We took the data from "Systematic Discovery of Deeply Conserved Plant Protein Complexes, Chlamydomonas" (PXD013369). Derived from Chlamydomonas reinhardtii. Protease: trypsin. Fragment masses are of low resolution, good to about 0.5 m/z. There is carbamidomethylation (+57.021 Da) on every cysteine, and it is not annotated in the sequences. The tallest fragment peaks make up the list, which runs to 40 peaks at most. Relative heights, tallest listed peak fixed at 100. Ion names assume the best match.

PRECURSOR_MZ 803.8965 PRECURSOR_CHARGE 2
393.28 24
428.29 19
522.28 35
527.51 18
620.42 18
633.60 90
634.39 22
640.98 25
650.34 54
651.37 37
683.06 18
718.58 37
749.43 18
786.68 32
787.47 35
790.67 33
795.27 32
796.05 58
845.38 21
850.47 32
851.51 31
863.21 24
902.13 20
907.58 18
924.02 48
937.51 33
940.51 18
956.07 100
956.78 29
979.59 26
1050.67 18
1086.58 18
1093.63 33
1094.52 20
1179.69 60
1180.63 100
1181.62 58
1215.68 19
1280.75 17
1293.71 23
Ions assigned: y3 393.28; y4 522.28; y5 650.34; y6 749.43; y7 850.47; y10 1179.69; b5 428.29; b10-17 940.51; parent-18(2+) 795.27
Rank 1: TAAAISNQTVQESMR
Conf.: 90%
Mods: none
Precursor error: +0.2 ppm
Matched intensity: 21%
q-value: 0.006
Protein match: 2-oxoglutarate dehydrogenase, mitochondrial (CHLRE_12g537200v5, A0A2K3D581)
Taxon: Chlamydomonas reinhardtii
Measured neutral mass: 1605.778 Da
Peptide ends: one end was not made by the enzyme
Order taken from the database: T1-I5, S6-Q8, S13-R15